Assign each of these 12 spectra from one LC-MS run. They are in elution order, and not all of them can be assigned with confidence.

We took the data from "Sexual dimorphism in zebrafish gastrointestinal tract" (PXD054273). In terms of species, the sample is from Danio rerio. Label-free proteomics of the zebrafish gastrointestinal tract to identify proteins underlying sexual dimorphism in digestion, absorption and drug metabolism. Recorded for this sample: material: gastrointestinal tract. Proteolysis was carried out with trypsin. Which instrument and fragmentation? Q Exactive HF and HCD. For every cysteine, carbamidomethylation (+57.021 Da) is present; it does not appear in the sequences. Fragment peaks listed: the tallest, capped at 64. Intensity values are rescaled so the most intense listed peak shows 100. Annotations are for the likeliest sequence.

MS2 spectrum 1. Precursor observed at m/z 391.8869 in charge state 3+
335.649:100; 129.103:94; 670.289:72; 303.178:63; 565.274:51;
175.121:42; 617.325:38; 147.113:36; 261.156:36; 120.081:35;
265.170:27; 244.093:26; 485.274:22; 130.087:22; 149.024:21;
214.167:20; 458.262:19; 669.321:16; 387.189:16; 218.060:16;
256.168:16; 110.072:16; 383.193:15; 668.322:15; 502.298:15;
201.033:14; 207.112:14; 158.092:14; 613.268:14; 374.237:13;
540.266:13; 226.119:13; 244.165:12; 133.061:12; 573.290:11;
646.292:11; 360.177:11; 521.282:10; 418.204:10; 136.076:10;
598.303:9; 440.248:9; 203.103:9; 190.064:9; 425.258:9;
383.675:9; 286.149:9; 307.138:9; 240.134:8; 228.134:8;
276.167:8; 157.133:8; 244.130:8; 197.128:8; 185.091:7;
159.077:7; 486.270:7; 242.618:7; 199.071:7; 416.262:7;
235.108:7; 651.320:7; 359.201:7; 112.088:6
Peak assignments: 147.113 = y1 +K | 261.156 = y2 +N | 374.237 = y3 +I | 502.298 = y4 +Q | 617.325 = y5 +D | 458.262 = b4 | 129.103 = y1-H2O | 130.087 = y1-NH3 | 244.130 = y2-NH3 | 485.274 = y4-NH3 | 440.248 = b4-H2O
Shortlist:
1. VKETVDQINK | very high, 99%
Modified residues: none
Matched intensity: 26%
Measured neutral mass: 1172.639 Da
Stretches of unproven order: V1-T4

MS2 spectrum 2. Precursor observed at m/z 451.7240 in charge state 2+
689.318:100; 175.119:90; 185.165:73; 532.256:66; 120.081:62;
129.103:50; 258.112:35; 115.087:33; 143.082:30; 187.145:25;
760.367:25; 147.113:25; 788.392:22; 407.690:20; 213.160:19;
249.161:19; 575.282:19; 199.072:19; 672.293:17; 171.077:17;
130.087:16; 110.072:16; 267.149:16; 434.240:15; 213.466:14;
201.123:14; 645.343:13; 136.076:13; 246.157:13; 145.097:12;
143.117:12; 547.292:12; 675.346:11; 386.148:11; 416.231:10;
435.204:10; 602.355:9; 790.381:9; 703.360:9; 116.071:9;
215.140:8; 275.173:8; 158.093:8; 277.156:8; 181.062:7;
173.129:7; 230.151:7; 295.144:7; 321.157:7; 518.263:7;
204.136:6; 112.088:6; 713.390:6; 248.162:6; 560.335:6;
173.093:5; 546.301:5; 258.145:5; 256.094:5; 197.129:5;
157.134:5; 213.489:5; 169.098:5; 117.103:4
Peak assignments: 147.113 = y1 +K | 275.173 = y2 +Q | 435.204 = y3 +C | 532.256 = y4 +P | 645.343 = y5 +L | 760.367 = y6 +D | 143.082 = b2 +AA | 258.112 = b3 +D | 129.103 = y1-H2O | 130.087 = y1-NH3 | 258.145 = y2-NH3 | 407.690 = y7-NH3(2+) | 115.087 = a2 | 386.148 = int. PCQ
Shortlist:
1. AADLPCQK | very high, 99%
Modified residues: only the fixed ones
Matched intensity: 30%
Protein: Fibronectin type-III domain-containing protein (LOC110437898, A0AB32TFN5)
Measured neutral mass: 901.433 Da
Stretches of unproven order: none

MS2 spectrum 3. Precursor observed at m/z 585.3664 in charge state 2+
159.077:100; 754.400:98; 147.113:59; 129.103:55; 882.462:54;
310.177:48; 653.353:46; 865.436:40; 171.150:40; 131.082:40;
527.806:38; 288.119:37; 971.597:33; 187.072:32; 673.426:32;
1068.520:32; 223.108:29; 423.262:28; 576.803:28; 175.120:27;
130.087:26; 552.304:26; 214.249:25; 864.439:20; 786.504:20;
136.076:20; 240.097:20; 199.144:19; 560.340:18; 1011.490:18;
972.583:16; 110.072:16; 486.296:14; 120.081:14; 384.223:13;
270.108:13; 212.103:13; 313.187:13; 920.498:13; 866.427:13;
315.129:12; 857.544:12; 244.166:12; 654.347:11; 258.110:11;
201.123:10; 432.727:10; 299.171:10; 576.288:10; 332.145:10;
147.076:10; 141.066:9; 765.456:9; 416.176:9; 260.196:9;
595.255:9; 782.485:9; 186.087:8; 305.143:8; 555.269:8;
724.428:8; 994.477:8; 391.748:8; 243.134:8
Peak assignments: 147.113 = y1 +K | 244.166 = y2 +P | 560.340 = y5 +TSK | 673.426 = y6 +I | 786.504 = y7 +L | 857.544 = y8 +A | 971.597 = y9 +N | 486.296 = y9(2+) | 199.144 = b2 +VV | 313.187 = b3 +N | 384.223 = b4 +A | 129.103 = y1-H2O | 130.087 = y1-NH3 | 171.150 = a2 | 299.171 = int. NAL
Shortlist:
1. VVNALITSKPK | very high, 99%
Modified residues: none
Matched intensity: 26%
Protein: Complement factor H (cfh, E2FHP4)
Measured neutral mass: 1168.718 Da
Stretches of unproven order: T7-K9

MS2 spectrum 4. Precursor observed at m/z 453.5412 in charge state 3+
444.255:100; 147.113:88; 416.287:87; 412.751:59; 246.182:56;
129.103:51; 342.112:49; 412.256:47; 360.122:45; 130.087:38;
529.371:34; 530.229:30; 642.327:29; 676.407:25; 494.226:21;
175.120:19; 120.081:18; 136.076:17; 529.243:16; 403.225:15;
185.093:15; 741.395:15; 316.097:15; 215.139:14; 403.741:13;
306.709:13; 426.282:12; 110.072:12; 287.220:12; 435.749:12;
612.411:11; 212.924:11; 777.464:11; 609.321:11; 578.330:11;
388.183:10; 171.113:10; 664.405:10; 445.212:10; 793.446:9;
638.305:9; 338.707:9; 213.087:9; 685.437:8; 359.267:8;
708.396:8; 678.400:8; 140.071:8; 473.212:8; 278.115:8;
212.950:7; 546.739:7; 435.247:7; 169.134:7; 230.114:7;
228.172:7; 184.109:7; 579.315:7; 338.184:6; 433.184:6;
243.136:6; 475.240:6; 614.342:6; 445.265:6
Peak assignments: 175.120 = y1 +R | 338.184 = y2 +Y | 475.240 = y3 +H | 638.305 = y4 +Y | 388.183 = y5(2+) +H | 494.226 = y7(2+) +PD | 110.072 = immonium H | 136.076 = immonium Y
Shortlist:
1. EEIPDHYHYR | high, 90%
Modified residues: none
Matched intensity: 8%
Protein: Ectonucleotide pyrophosphatase/phosphodiesterase family member 5 isoform X1 (enpp5, A0ACD6B7X4)
Measured neutral mass: 1357.602 Da
Stretches of unproven order: E1-I3, P4-D5

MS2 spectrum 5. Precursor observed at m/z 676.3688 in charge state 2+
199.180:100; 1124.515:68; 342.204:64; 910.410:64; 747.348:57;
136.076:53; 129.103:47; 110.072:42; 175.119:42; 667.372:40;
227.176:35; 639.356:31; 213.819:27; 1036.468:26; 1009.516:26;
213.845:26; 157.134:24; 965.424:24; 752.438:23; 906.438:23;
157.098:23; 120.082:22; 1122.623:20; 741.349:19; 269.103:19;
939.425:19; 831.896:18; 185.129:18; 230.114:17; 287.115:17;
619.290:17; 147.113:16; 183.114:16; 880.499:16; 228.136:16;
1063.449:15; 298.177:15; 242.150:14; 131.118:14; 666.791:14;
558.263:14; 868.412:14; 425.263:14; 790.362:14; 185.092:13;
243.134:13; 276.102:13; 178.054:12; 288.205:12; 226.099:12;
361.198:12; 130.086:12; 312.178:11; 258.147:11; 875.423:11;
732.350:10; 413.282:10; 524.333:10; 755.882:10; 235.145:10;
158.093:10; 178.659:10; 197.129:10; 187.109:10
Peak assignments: 175.119 = y1 +R | 312.178 = y2 +H | 425.263 = y3 +I | 524.333 = y4 +V | 639.356 = y5 +D | 752.438 = y6 +I | 880.499 = y7 +Q | 1122.623 = y9 +LE | 230.114 = b2 +QT | 158.093 = y1-NH3 | 667.372 = p-H2O(2+) | 110.072 = immonium H
Shortlist:
1. QTLEQIDVIHR | very high, 99%
Modified residues: none
Matched intensity: 19%
Protein: Dipeptidase (dpep1, F1QFU9)
Measured neutral mass: 1350.723 Da
Stretches of unproven order: Q1-T2, L3-E4

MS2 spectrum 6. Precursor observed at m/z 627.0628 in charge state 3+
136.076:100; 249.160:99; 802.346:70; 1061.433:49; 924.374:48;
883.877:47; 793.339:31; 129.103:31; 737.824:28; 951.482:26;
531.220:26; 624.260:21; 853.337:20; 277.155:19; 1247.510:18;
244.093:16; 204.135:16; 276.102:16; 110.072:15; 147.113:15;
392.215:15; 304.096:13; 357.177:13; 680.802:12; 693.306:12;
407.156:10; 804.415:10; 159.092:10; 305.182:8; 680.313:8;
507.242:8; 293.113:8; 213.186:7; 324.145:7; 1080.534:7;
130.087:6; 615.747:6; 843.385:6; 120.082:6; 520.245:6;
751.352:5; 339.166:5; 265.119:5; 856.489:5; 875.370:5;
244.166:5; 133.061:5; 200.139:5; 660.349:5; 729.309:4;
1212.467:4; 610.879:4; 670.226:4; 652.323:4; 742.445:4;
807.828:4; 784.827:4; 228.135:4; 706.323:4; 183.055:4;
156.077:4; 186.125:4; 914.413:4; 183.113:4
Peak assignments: 147.113 = y1 +K | 244.166 = y2 +P | 742.445 = y7 | 856.489 = y8 +N | 129.103 = y1-H2O | 130.087 = y1-NH3
Shortlist:
1. VKTAVKALVLNGTLVQPK | low, 60%
2. something unlisted | low, 40%
Measured neutral mass: 1878.167 Da
Another precursor seems to contribute: LYENLWHACGEDSTGK [z=3] - 204.135 = y2 | 277.155 = b2 | 305.182 = y3 | 392.215 = y4 | 507.242 = y5 | 693.306 = y7 | 853.337 = y8 | 924.374 = y9 | 1061.433 = y10 | 1247.510 = y11

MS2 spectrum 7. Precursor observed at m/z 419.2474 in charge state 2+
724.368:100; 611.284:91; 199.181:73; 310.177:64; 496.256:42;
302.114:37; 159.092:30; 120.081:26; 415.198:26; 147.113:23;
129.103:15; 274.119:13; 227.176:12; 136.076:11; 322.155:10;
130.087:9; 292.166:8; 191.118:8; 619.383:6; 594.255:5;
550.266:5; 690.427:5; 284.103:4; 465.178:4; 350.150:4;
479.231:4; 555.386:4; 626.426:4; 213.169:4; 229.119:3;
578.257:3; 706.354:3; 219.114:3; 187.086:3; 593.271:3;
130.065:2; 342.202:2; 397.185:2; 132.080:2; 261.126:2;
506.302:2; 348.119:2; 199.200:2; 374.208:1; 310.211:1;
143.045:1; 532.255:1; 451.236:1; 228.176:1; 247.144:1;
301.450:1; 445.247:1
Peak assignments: 147.113 = y1 +K | 506.302 = y4 +M(ox)IV | 619.383 = y5 +L | 690.427 = y6 +A | 219.114 = b2 +FA | 479.231 = b4 +LM(ox) | 129.103 = y1-H2O | 130.087 = y1-NH3 | 555.386 = y5-CH4SO | 626.426 = y6-CH4SO | 191.118 = a2 | 451.236 = a4 | 120.081 = immonium F
Shortlist:
1. FALM(ox)IVK | high, 90%
Modified residues: oxidation on M4
Matched intensity: 16%
Measured neutral mass: 836.480 Da
Stretches of unproven order: I5-V6

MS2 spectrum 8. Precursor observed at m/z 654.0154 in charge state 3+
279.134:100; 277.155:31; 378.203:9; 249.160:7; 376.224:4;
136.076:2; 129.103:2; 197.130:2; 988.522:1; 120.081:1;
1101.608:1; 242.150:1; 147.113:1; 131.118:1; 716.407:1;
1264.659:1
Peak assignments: 147.113 = y1 +K | 716.407 = y6 | 988.522 = y9 +SGQ | 1101.608 = y10 +I | 1264.659 = y11 +Y | 242.150 = b2 +LQ | 129.103 = y1-H2O | 120.081 = immonium F | 136.076 = immonium Y
Shortlist:
1. LQSGGGPVYISGQHFVSVK | high, 90%
Modified residues: none
Matched intensity: 8%
Protein: Nucleophosmin (npm1b, Q566X7)
Measured neutral mass: 1959.024 Da
Stretches of unproven order: L1-Q2, S3-V8, S11-Q13, H14-V18

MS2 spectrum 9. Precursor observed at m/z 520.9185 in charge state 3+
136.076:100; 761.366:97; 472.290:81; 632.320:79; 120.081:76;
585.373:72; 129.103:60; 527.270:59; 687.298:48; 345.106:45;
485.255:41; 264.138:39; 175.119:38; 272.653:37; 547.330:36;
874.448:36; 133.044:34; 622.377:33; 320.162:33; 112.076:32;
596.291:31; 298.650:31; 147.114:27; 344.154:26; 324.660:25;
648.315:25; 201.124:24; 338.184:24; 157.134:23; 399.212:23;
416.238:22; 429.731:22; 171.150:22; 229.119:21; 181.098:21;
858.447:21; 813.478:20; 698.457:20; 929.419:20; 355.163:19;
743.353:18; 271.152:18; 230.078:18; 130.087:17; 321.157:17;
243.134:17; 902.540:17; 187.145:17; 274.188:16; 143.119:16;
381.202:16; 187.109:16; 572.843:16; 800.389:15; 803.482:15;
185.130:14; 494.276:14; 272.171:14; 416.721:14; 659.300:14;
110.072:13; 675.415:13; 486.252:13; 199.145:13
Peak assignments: 175.119 = y1 +R | 338.184 = y2 +Y | 485.255 = y3 +F | 632.320 = y4 +F | 761.366 = y5 +E | 874.448 = y6 +L | 271.152 = b2 +RN | 399.212 = b3 +Q | 527.270 = b4 +Q | 264.138 = b4(2+) | 687.298 = b5 +C | 344.154 = b5(2+) | 800.389 = b6 +L | 929.419 = b7 +E | 321.157 = y2-NH3 | 743.353 = y5-H2O | 381.202 = b3-H2O | 243.134 = int. LE | 120.081 = immonium F | 133.044 = immonium C(cam) | 136.076 = immonium Y
Shortlist:
1. RNQQCLEFFYR | very high, 99%
Modified residues: only the fixed ones
Matched intensity: 44%
Protein: Meprin A subunit (mep1a.2, B3DKP9)
Measured neutral mass: 1559.734 Da
Stretches of unproven order: R1-N2
Another precursor seems to contribute: DNDLISLPR [z=2] - 230.078 = b2 | 272.171 = y2 | 345.106 = b3 | 472.290 = y4 | 585.373 = y5 | 698.457 = y6

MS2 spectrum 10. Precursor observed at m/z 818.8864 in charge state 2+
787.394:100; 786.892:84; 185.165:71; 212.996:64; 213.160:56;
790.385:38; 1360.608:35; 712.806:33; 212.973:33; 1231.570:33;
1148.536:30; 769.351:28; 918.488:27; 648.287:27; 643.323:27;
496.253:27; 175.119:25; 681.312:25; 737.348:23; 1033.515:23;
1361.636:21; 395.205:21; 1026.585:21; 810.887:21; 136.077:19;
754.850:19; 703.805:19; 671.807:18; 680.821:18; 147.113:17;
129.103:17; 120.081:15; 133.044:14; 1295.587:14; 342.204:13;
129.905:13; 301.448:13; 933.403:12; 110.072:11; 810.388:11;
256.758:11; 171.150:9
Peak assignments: 175.119 = y1 +R | 395.205 = y3 +GY | 496.253 = y4 +T | 643.323 = y5 +F | 790.385 = y6 +F | 918.488 = y7 +K | 1033.515 = y8 +D | 1148.536 = y9 +D | 1295.587 = y10 +M(ox) | 648.287 = y10(2+) | 712.806 = y11(2+) +E | 769.351 = y12(2+) +L | 213.160 = b2 +VL | 342.204 = b3 +E | 1231.570 = y10-CH4SO | 703.805 = y11-H2O(2+) | 185.165 = a2 | 786.892 = p-CH4SO(2+) | 810.388 = p-NH3(2+) | 120.081 = immonium F | 136.077 = immonium Y | 787.394 = p-CH4SO(2+) M+1 | 810.887 = p-NH3(2+) M+1
Shortlist:
1. VLEM(ox)DDKFFTGYR | very high, 99%
Modified residues: oxidation on M4
Matched intensity: 66%
Protein: Xanthine dehydrogenase/oxidase (xdh, E7F022)
Measured neutral mass: 1635.758 Da
Stretches of unproven order: G11-Y12

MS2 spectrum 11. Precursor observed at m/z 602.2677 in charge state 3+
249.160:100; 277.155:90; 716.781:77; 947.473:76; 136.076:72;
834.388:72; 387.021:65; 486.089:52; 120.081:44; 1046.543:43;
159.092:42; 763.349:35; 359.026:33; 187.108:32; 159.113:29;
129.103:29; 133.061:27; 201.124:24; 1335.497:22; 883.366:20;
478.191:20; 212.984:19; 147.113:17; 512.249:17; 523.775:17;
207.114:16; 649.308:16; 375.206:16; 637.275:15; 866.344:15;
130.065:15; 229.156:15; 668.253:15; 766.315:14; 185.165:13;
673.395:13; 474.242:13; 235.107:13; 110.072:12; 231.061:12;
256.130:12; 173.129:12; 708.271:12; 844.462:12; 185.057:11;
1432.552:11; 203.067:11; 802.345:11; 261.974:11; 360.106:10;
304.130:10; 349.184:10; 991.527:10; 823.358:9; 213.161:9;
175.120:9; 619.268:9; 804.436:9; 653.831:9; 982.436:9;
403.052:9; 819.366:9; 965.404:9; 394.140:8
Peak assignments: 133.061 = y1 +N | 394.140 = y3 +M(ox)N | 883.366 = y7 | 982.436 = y8 +V | 187.108 = b2 +VS | 823.358 = b7 | 819.366 = y7-CH4SO | 866.344 = y7-NH3 | 965.404 = y8-NH3 | 256.130 = b3-H2O | 619.268 = b6-H2O | 159.113 = a2 | 120.081 = immonium F | 159.092 = immonium W
Shortlist:
1. VSSFTDWVDKVM(ox)M(ox)NN | high, 90%
Modified residues: oxidation on M12 and oxidation on M13
Matched intensity: 18%
Protein: Elastase 3-like (ela3l, A2BGP5)
Measured neutral mass: 1803.781 Da
Stretches of unproven order: V1-S2, S3-W7, D9-M12, M13-N14

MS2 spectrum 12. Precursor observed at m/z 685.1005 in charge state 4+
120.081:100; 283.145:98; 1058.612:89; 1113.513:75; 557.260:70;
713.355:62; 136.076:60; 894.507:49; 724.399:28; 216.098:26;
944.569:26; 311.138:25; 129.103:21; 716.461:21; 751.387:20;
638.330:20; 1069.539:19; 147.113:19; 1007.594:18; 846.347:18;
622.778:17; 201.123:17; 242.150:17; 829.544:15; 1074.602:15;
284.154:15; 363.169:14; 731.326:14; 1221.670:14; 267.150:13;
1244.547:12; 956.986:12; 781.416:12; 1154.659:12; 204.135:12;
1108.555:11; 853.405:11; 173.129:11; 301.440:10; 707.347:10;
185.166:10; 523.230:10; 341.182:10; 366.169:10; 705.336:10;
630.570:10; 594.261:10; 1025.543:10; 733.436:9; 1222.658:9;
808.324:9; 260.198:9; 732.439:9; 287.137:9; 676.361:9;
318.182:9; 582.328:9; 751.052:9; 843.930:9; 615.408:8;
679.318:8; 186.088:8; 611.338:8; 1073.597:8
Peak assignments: 523.230 = y4 | 594.261 = y5 +A | 731.326 = y6 +H | 366.169 = y6(2+) | 846.347 = y7 +D | 1113.513 = y10 +PAV | 557.260 = y10(2+) | 1244.547 = y11 +M | 622.778 = y11(2+) | 679.318 = y12(2+) +L | 1069.539 = y19(2+) | 713.355 = y19(3+) | 751.052 = y20(3+) +L | 201.123 = b2 +LS | 341.182 = b4-H2O | 582.328 = b7-H2O | 173.129 = a2 | 186.088 = int. GGA | 216.098 = int. TGG | 242.150 = int. GAL | 287.137 = int. TGGA | 751.387 = y20(3+) M+1
Shortlist:
1. LSTGGALPDKLQQALMPAVDHATCSR | high, 90%
Modified residues: only the fixed ones
Matched intensity: 34%
Protein: Elastase 3 like isoform X1 (ela3l, A0A8M9QDY3)
Measured neutral mass: 2736.373 Da
Stretches of unproven order: L1-S2, T3-A6, P8-A14, P17-V19, T23-R26